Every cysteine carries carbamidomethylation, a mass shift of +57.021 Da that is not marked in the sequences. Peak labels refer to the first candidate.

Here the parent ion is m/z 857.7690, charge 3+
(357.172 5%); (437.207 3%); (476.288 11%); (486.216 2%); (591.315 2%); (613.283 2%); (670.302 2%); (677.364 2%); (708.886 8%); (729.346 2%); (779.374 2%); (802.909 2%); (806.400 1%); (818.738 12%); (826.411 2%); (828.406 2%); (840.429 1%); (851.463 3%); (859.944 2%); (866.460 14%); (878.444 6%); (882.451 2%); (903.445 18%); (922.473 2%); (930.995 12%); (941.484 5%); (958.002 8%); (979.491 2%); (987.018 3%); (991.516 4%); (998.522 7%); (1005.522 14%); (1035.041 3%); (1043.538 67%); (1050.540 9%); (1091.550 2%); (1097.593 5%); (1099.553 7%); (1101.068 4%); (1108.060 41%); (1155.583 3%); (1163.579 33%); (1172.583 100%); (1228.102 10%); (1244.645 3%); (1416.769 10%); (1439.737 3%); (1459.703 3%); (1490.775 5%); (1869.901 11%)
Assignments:
- 357.172: b3
- 476.288: y5
- 486.216: b4
- 591.315: y6
- 613.283: internal-PAESLD
- 708.886: y12++
- 851.463: y8
- 866.460: y15++
- 922.473: y16-NH3++
- 930.995: y16++
- 958.002: y17-NH3++
- 998.522: y9
- 1035.041: y19-NH3++
- 1043.538: y19++
- 1097.593: y10
- 1099.553: y20-NH3++
- 1108.060: y20++
- 1163.579: y21-H2O++
- 1172.583: y21++
- 1228.102: y22-NH3++
- 1416.769: y12
Shortlist:
* VQEEGPAESLDYRVFFLDGSGKK, 99%
Calculated monoisotopic mass: 2570.2653 Da; Error: +7.7 ppm; Share of listed intensity explained: 73%; Bond coverage: 11 of 22; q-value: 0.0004; Order taken from the database: V1-Q2, G5-A7, S9-D11, Y12-R13, F16-L17, G19-K23

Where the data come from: The sample material stems from Arabidopsis thaliana. Experimental condition: strain: Col-0; time: 2.5 weeks growth; medium: soil, 16 hour photoperiod. Proteins were proteolysed with trypsin. These spectra were measured on Q Exactive.